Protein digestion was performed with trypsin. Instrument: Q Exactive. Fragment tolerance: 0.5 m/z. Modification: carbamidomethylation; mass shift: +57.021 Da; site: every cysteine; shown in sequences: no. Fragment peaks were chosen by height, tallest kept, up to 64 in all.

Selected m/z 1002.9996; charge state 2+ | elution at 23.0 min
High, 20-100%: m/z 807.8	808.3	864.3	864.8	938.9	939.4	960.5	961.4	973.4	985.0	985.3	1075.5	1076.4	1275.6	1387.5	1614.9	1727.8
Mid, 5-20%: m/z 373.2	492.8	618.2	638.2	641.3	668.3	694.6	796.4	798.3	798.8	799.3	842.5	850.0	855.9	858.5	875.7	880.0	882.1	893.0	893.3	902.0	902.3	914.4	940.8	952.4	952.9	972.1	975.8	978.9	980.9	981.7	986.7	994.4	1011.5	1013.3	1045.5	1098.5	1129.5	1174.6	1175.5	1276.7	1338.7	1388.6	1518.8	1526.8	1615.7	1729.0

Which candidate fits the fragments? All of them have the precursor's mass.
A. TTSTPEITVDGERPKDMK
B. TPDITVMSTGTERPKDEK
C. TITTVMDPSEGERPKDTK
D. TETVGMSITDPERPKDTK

Candidate A: TTSTPEITVDGERPKDMK. Counting the matched b and y ions gives 16 for A, 4 for B, 2 for C and 1 for D.

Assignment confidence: confident, 99%
Explained peaks: 373.2 b4-H2O, 618.2 y5, 638.2 y11^2, 808.3 y14^2, 858.5 y15^2, 864.3 b16^2, 902.0 y16^2, 952.4 y17^2, 960.5 y8, 961.4 y8 13C, 1045.5 b10, 1075.5 y9, 1076.4 y9 13C, 1174.6 y10, 1175.5 y10 13C, 1275.6 y11, 1276.7 y11 13C, 1387.5 b13, 1388.6 y12, 1614.9 y14, 1615.7 y14 13C, 1727.8 b16, 1729.0 b16 13C